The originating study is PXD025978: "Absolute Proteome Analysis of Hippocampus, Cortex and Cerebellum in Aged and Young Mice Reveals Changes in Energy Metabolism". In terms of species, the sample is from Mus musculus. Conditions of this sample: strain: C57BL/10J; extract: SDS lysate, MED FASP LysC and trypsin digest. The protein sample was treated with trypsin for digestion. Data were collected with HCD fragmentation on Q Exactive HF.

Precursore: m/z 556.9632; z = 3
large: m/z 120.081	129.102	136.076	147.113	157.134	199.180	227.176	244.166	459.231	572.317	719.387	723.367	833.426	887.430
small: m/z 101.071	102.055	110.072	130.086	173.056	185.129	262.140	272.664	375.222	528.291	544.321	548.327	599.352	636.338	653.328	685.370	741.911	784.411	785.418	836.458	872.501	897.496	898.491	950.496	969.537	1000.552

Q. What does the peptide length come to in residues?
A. Residues: 14.

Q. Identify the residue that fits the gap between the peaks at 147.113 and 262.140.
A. The match is aspartate (D): gap 115.027, residue mass 115.027.

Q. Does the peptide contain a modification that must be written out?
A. No modifications to list.

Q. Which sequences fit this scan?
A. SRNTLFNLSNFLDK
Conf.: 99%

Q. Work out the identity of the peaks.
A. 120.08: imm. F; 129.10: y1-H2O; 130.09: y1-NH3; 147.11: y1; 262.14: y2; 375.22: y3; 459.23: b4; 544.32: a5; 572.32: b5; 636.34: y5; 719.39: b6; 723.37: y6; 833.43: b7; 836.46: y7; 950.50: y8

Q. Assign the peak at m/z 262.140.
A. It is y2 at m/z 262.140: the last 2 residues (DK), charge 1+.

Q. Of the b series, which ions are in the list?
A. b4, b5, b6 and b7.

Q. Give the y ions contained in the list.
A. y1, y2, y3, y5, y6, y7 and y8.